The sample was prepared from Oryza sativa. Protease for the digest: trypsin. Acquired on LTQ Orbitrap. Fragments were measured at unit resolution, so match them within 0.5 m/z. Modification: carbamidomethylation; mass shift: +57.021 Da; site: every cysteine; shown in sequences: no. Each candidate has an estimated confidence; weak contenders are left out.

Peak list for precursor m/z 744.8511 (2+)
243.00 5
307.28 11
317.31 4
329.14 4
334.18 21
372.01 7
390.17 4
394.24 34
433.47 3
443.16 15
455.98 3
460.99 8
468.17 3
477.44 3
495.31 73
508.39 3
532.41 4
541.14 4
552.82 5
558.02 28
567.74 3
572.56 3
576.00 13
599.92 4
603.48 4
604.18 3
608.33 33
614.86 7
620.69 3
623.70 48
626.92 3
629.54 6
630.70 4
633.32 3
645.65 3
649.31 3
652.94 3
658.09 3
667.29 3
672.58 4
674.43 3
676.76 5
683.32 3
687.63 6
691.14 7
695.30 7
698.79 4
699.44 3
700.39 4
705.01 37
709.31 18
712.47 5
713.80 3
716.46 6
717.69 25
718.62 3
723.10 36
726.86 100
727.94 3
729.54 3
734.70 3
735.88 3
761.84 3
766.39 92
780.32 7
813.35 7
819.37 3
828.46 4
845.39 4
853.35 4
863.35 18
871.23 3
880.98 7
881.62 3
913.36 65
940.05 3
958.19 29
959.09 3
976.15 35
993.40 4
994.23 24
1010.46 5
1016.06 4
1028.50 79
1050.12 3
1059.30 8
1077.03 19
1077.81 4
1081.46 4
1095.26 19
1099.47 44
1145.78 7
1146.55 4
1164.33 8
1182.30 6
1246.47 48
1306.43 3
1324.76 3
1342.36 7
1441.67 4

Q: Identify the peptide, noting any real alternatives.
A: EIFADFGTITSCK
Reliability: 0.99

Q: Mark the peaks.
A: 307.28 -> y2+ | 394.24 -> y3+ | 495.31 -> y4+ | 608.33 -> y5+ | 709.31 -> y6+ | 766.39 -> y7+ | 913.36 -> y8+ | 1028.50 -> y9+ | 1099.47 -> y10+ | 1246.47 -> y11+ | 623.70 -> y11++ | 243.00 -> b2+ | 390.17 -> b3+ | 460.99 -> b4+ | 576.00 -> b5+ | 723.10 -> b6+ | 780.32 -> b7+ | 994.23 -> b9+ | 1095.26 -> b10+ | 1010.46 -> y9-H2O+ | 1081.46 -> y10-H2O+ | 372.01 -> b3-H2O+ | 443.16 -> b4-H2O+ | 558.02 -> b5-H2O+ | 863.35 -> b8-H2O+

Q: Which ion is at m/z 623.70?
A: The annotation at m/z 623.70 is y11++, which stands for the last 11 residues (FADFGTITSCK), charge 2+.

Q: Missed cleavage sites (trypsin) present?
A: The peptide contains none.

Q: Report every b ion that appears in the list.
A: b2, b3, b4, b5, b6, b7, b9 and b10.

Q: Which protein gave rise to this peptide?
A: Polyadenylate-binding protein (P0451H06.101, Q0J6I6), residues 340 to 352; it is shared, with other genes numbering 2.